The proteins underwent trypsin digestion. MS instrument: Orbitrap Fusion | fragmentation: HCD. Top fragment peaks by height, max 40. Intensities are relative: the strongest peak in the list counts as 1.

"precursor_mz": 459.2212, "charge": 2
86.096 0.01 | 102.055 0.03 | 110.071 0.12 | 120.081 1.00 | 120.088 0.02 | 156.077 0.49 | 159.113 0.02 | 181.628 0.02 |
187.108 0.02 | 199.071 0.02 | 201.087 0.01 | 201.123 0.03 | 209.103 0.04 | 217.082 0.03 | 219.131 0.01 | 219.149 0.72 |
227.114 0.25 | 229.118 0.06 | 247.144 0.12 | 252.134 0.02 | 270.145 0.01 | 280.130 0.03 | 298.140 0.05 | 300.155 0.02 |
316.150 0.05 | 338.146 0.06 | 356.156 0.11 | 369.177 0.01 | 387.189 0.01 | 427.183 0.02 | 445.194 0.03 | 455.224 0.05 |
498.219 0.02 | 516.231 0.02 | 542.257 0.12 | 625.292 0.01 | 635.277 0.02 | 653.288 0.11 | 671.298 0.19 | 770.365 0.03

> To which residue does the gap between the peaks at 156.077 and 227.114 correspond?
Peak-to-peak difference 71.037; matches alanine (A), residue mass 71.037.

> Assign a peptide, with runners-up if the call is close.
{"FVESVEAH": "99%"}

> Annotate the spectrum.
- immonium F, 120.081
- a2, 219.149
- y1, 156.077
- y2, 227.114
- y6, 671.298
- immonium H, 110.071
- y5, 542.257
- b2, 247.144
- y3, 356.156
- y6-H2O, 653.288
- y3-H2O, 338.146
- int(VE), 229.118
- int(VES-H2O), 298.140
- y4, 455.224
- int(VES), 316.150
- y2-H2O, 209.103
- int(VE-CO), 201.123
- int(ESVE), 445.194
- y7, 770.365
- immonium E, 102.055
- int(ES), 217.082
- int(ES-H2O), 199.071
- int(SV), 187.108
- int(SV-CO), 159.113
- int(VEA), 300.155
- int(SVEA), 387.189
- int(EA), 201.087

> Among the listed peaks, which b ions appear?
b2.

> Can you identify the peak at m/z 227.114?
The ion observed at m/z 227.114 is y2. It represents the last 2 residues (AH), charge 1+.

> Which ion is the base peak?
The peak at m/z 120.081 is assigned to immonium F, which represents the immonium ion of phenylalanine.